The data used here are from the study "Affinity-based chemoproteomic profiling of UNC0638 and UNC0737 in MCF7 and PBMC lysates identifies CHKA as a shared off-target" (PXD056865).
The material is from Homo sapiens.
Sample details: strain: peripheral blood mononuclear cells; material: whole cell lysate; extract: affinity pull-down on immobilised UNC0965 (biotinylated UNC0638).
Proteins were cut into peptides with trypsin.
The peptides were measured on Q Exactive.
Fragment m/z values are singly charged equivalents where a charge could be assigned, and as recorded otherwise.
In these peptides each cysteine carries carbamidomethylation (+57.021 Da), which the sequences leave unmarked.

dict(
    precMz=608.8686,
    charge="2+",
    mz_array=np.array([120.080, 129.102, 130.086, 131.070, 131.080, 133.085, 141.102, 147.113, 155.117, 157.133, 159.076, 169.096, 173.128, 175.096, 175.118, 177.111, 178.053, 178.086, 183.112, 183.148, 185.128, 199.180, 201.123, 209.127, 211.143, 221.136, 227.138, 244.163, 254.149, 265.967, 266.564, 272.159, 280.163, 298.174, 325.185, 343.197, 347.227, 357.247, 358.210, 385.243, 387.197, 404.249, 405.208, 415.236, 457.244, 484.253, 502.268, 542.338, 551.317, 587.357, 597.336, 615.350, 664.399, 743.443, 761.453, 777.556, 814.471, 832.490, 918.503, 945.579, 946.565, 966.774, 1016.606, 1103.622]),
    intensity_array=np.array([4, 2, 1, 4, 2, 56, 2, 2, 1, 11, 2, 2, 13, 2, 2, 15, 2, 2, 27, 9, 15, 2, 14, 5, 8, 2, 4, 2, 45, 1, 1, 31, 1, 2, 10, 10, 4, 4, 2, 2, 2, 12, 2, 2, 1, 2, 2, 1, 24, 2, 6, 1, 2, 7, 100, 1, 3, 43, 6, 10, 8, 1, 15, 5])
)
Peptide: LSALAPLFGSLK
How sure: very high, 99%
Modified residues: none | Molecular formula: C58H97N13O15 | Calculated monoisotopic mass: 1215.7227 Da | Precursor error: -0.1 ppm | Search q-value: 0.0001 | Taxon: Homo sapiens | Precursor neutral mass: 1215.723 Da | Order not fixed by the main ion series: L1-S2, S10-L11
Peak labels: 147.11 [y1], 347.23 [y3], 404.25 [y4], 551.32 [y5], 664.40 [y6], 761.45 [y7], 832.49 [y8], 945.58 [y9], 1016.61 [y10], 201.12 [b2], 272.16 [b3], 385.24 [b4], 129.10 [y1-H2O], 130.09 [y1-NH3], 743.44 [y7-H2O], 814.47 [y8-H2O], 183.11 [b2-H2O], 254.15 [b3-H2O], 173.13 [a2], 244.16 [a3], 357.25 [a4], 131.08 [int. SA-CO], 141.10 [int. AP-CO], 157.13 [int. AL-CO], 159.08 [int. SA], 169.10 [int. AP], 183.15 [int. PL-CO], 185.13 [int. AL], 211.14 [int. PL], 343.20 [int. SALA], 358.21 [int. PLF], 405.21 [int. LFGS], 502.27 [int. PLFGS], 615.35 [int. PLFGSL], 120.08 [immonium F]